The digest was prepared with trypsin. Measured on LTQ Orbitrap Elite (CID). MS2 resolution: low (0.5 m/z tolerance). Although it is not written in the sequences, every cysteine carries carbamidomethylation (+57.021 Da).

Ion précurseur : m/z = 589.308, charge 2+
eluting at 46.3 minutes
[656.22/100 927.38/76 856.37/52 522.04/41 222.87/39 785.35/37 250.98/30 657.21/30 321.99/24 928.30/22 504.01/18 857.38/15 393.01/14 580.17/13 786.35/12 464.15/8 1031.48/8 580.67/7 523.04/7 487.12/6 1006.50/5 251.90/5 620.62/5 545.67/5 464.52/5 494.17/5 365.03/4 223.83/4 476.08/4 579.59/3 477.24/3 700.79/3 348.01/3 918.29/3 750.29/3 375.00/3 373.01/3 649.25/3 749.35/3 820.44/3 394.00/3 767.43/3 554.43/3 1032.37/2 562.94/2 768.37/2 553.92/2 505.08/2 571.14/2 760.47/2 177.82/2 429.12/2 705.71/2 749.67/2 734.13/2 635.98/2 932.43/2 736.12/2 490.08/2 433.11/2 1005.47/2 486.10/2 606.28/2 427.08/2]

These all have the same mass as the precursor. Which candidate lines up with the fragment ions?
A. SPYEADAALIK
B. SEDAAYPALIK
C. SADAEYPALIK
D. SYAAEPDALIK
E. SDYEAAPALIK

The answer is D, SYAAEPDALIK. A count of matched b and y ions gives 7 for A, 5 for B, 5 for C, 15 for D and 5 for E.

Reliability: very high
Fragment matches: y_6 = 656.22, y_9 = 927.38, y_8 = 856.37, b_5 = 522.04, a_2 = 222.87, y_7 = 785.35, b_2 = 250.98, y_6 isotope = 657.21, b_3 = 321.99, y_9 isotope = 928.30, b_5-H2O = 504.01, y_8 isotope = 857.38, b_4 = 393.01, precursor-H2O 2+ = 580.17, y_7 isotope = 786.35, y_9 2+ = 464.15, b_10 = 1031.48, b_5 isotope = 523.04, y_10 2+ = 545.67, a_4 = 365.03, b_9 = 918.29, b_4-H2O = 375.00, y_3 = 373.01, b_4 isotope = 394.00, b_10 isotope = 1032.37, b_5-H2O isotope = 505.08, b_7 = 734.13